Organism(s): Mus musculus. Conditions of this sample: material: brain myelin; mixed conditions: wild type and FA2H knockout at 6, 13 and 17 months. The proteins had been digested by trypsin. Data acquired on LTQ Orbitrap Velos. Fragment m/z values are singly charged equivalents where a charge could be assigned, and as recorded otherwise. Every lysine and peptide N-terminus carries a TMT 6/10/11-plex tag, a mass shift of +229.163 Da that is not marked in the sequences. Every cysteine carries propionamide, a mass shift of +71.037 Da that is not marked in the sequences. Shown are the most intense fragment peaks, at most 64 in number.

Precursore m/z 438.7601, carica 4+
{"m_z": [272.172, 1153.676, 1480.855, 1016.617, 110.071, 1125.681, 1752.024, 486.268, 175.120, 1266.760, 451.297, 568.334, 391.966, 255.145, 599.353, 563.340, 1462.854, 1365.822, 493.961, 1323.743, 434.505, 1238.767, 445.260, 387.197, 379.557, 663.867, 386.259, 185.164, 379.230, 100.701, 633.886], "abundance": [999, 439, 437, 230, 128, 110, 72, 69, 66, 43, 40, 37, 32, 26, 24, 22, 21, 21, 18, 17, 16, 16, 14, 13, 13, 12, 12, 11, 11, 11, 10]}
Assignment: QSVKDHIVDPR - 99%
Molecular formula: C71[13C]8H132N20[15N]2O22 | Precursor mass error: +1.0 ppm | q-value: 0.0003 | Measured neutral mass: 1751.011 Da | Order taken from the database: Q1-S2, V3-K4
Marked peaks: 175.12 = y1, 272.17 = y2, 387.20 = y3, 486.27 = y4, 599.35 = y5, 445.26 = b2, 451.30 = b4(2+), 1016.62 = b5, 1153.68 = b6, 1266.76 = b7, 633.89 = b7(2+), 1365.82 = b8, 1480.86 = b9, 255.15 = y2-NH3, 568.33 = b6-H2O(2+), 1462.85 = b9-H2O, 1125.68 = a6, 1238.77 = a7, 434.51 = prec-NH3(4+), 1752.02 = prec, 110.07 = immonium H